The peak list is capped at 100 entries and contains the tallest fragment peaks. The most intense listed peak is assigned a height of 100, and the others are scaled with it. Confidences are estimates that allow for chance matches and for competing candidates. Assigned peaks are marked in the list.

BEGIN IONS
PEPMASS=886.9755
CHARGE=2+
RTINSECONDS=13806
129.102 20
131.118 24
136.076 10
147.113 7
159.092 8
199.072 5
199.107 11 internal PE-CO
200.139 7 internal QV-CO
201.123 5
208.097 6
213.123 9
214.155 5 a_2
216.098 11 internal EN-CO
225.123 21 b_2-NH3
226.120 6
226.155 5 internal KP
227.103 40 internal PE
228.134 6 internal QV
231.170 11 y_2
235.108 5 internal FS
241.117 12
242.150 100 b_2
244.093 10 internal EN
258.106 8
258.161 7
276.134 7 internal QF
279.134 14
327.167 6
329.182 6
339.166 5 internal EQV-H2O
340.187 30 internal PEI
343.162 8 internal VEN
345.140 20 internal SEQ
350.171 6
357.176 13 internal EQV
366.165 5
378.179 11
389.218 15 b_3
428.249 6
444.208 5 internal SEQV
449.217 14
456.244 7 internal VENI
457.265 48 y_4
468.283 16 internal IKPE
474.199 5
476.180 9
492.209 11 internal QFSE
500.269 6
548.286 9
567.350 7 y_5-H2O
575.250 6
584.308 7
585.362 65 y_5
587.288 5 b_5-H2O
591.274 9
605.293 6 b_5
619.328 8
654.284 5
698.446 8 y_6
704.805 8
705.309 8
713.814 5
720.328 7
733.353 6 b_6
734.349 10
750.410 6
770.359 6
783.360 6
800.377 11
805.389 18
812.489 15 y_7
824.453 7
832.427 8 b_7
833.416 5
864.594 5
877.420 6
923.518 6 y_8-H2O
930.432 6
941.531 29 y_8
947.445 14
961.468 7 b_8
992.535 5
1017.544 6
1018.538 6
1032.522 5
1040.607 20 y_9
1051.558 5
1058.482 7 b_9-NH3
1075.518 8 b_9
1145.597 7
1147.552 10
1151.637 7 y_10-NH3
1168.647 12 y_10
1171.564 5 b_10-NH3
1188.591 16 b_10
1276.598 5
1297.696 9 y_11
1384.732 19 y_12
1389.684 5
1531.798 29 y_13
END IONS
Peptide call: LQFSEQVENIKPEIV (prob. 99%)
Modified residues: none; Formula: C80H129N19O26; Precursor mass error: +0.5 ppm; Explained intensity: 62%; Species: Homo sapiens; Observed mass: 1771.936 Da

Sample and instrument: Origin (species): Homo sapiens. Experimental condition: material: peripheral blood mononuclear cell nuclear extract; treatment: none (nuclear proteome); extract: nuclear extract, FASP digest; method: label-free, SAX fractionation; fraction: SAX pH 8. Fragmentation technique: HCD.